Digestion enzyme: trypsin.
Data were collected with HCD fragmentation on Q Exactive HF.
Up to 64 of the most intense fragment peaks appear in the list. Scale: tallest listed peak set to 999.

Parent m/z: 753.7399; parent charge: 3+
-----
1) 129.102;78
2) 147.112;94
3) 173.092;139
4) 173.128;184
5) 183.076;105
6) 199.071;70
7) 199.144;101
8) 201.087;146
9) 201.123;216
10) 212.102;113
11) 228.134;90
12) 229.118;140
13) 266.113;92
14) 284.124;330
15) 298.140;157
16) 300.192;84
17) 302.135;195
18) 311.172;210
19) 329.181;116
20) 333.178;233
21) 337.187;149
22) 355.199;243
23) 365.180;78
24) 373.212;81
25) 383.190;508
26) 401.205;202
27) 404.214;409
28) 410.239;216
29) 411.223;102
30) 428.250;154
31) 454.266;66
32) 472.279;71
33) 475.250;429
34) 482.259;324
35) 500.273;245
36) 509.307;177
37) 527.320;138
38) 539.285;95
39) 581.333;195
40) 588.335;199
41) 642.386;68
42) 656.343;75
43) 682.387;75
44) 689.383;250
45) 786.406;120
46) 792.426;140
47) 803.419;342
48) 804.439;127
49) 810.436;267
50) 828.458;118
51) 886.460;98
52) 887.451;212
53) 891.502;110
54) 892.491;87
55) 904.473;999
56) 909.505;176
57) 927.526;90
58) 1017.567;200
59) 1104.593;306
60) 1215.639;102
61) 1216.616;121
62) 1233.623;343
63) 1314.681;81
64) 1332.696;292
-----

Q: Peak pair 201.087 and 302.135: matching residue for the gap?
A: Difference 101.048, in line with threonine (T) (residue mass 101.048).

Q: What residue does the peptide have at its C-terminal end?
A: Lysine, symbol K.

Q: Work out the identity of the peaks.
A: 129.10 -> y1-H2O, 147.11 -> y1, 173.09 -> a2, 173.13 -> int TV-CO, 183.08 -> b2-H2O, 199.14 -> int VV, 201.09 -> b2, 201.12 -> int TV, 228.13 -> int VQ, 229.12 -> int VE, 284.12 -> b3-H2O, 300.19 -> int TVV, 302.14 -> b3, 311.17 -> int VQT-H2O, 329.18 -> int VQT, 333.18 -> y3, 383.19 -> b4-H2O, 401.21 -> b4, 404.21 -> y4, 428.25 -> int VVQT, 472.28 -> a5, 475.25 -> y5, 482.26 -> b5-H2O, 500.27 -> b5, 581.33 -> b6-H2O, 588.34 -> y6, 689.38 -> y7, 786.41 -> y8-NH3, 803.42 -> y8, 810.44 -> b8-H2O, 828.46 -> b8, 886.46 -> y9-H2O, 887.45 -> y9-NH3, 904.47 -> y9, 909.51 -> b9-H2O, 927.53 -> b9, 1017.57 -> y10, 1104.59 -> y11, 1215.64 -> y12-H2O, 1216.62 -> y12-NH3, 1233.62 -> y12, 1314.68 -> y13-H2O, 1332.70 -> y13

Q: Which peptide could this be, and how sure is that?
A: EATVVVQTVVESITNTLAAGEK - confident

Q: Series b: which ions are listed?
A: b2, b3, b4, b5, b8 and b9.

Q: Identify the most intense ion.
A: The peak at m/z 904.473 comes from y9, that is, the last 9 residues (TNTLAAGEK), charge 1+.